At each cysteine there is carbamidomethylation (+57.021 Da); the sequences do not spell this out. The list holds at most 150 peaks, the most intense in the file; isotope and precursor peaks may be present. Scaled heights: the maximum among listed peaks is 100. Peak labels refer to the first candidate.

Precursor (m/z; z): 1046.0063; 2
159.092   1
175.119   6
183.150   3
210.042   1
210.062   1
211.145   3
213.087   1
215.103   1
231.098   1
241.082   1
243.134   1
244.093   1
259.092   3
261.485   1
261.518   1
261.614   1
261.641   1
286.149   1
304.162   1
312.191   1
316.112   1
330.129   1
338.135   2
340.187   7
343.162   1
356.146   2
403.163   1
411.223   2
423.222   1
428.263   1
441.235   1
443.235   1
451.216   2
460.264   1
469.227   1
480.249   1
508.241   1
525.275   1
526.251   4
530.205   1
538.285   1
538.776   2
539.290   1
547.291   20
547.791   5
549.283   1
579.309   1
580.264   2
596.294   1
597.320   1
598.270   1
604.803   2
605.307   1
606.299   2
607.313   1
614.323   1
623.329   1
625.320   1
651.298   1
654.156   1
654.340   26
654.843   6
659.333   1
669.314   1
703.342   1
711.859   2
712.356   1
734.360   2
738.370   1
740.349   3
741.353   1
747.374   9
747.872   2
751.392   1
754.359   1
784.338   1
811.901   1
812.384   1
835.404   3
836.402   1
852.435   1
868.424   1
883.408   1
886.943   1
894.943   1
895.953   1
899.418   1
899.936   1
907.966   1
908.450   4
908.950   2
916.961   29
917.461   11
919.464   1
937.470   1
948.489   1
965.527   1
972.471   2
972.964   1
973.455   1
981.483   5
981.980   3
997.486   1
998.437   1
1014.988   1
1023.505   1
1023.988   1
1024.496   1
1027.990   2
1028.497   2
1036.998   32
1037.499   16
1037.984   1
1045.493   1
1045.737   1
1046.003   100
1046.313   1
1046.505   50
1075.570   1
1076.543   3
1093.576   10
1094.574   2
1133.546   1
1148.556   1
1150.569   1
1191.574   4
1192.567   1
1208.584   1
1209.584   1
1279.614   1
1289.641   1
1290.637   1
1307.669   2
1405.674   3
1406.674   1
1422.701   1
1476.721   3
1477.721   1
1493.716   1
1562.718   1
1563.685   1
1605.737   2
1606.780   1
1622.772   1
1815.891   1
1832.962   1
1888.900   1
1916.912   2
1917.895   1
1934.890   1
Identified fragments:
175.12	y1
304.16	y2
460.26	y3
623.33	y4
751.39	y5
852.44	y6
965.53	y7
1093.58	y8
547.29	y8++
1208.58	y9
604.80	y9++
1307.67	y10
654.34	y10++
1422.70	y11
711.86	y11++
1493.72	y12
747.37	y12++
1622.77	y13
811.90	y13++
868.42	y14++
916.96	y15++
981.48	y16++
259.09	b2
356.15	b3
469.23	b4
598.27	b5
669.31	b6
784.34	b7
883.41	b8
998.44	b9
1916.91	b16
286.15	y2-H2O
443.24	y3-NH3
606.30	y4-NH3
734.36	y5-NH3
835.40	y6-NH3
948.49	y7-NH3
1075.57	y8-H2O
1076.54	y8-NH3
538.29	y8-H2O++
538.78	y8-NH3++
1191.57	y9-NH3
596.29	y9-NH3++
1290.64	y10-NH3
1405.67	y11-NH3
703.34	y11-NH3++
1476.72	y12-NH3
738.37	y12-H2O++
1605.74	y13-NH3
1815.89	y15-NH3
907.97	y15-H2O++
908.45	y15-NH3++
972.47	y16-H2O++
241.08	b2-H2O
338.14	b3-H2O
451.22	b4-H2O
580.26	b5-H2O
651.30	b6-H2O
231.10	a2
441.24	a4
1888.90	a16
1037.00	precursor-H2O++
1046.00	precursor++
183.15	int(PL-CO)
211.15	int(PL)
215.10	int(DV)
243.13	int(LE)
244.09	int(DQ)
316.11	int(EAD)
330.13	int(DVD)
340.19	int(EPL)
343.16	int(VDQ)
411.22	int(PLEA)
526.25	int(PLEAD)
549.28	int(TQYR)
625.32	int(PLEADV)
547.79	y8++ 13C
605.31	y9++ 13C
654.84	y10++ 13C
712.36	y11++ 13C
747.87	y12++ 13C
836.40	y6-NH3 13C
908.95	y15-NH3++ 13C
917.46	y15++ 13C
972.96	y16-H2O++ 13C
981.98	y16++ 13C
1037.50	precursor-H2O++ 13C
1046.51	precursor++ 13C
1094.57	y8 13C
1209.58	y9 13C
1406.67	y11-NH3 13C
1477.72	y12-NH3 13C
Putative peptide: EEPLEADVDQLTQYRER
Conf.: high, 99%
Mods: none
Molecular formula: C88H139N25O34
Calculated mass: 2089.9916 Da
Mass error: +3.1 ppm
Explained intensity: 91%
Backbone bonds with an ion: 16 of 16
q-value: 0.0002
Protein: Cytochrome b-c1 complex subunit 6 (CELE_T27E9.2, O45864)

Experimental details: Species listed for the study: Caenorhabditis elegans and Homo sapiens. The digestion used trypsin. The measurements used Q Exactive HF as the mass spectrometer and HCD for fragmentation.